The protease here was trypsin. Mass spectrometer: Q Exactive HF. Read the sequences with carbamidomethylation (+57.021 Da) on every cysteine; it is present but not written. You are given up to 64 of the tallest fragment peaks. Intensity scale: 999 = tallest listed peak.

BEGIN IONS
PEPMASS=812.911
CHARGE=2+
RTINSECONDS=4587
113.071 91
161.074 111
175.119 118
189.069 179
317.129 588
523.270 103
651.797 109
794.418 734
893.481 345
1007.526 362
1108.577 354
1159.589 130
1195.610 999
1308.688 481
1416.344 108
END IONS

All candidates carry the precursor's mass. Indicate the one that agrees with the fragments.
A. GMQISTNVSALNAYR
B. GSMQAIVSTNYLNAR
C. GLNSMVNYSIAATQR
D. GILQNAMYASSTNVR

Answer: A
Matched b and y ion counts: 10 for A, 1 for B, 1 for C and 1 for D.

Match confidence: 0.99
Matched peaks: 161.074 [a2], 175.119 [y1], 189.069 [b2], 317.129 [b3], 523.270 [y4], 794.418 [y7], 893.481 [y8], 1007.526 [y9], 1108.577 [y10], 1195.610 [y11], 1308.688 [y12]